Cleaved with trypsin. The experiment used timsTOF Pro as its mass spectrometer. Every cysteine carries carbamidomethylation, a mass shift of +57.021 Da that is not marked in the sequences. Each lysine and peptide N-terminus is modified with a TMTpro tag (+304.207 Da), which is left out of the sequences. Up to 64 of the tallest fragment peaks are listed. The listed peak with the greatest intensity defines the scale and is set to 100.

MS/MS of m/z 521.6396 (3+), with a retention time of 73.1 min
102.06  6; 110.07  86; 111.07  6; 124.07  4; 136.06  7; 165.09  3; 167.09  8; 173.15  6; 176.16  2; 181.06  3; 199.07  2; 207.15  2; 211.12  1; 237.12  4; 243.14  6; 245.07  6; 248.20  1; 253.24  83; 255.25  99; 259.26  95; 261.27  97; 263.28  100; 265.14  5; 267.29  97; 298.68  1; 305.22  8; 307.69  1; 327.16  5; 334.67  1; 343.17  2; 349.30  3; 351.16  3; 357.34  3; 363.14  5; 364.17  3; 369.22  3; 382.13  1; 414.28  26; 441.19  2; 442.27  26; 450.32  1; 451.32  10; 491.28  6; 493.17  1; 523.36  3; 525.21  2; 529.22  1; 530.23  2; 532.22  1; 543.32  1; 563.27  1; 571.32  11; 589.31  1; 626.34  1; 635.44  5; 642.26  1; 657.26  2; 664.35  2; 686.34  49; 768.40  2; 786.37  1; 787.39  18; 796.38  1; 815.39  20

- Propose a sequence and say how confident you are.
  HEDELIAK
Confidence in the match: high, 95%
Alternative assignments: n/a

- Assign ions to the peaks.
  y1 at 451.32, y3 at 635.44, b1 at 442.27, b2 at 571.32, b3 at 686.34, b4 at 815.39, b3-H2O(2+) at 334.67, a1 at 414.28, a2 at 543.32, a4 at 787.39, immonium H at 110.07, intact tag at 305.22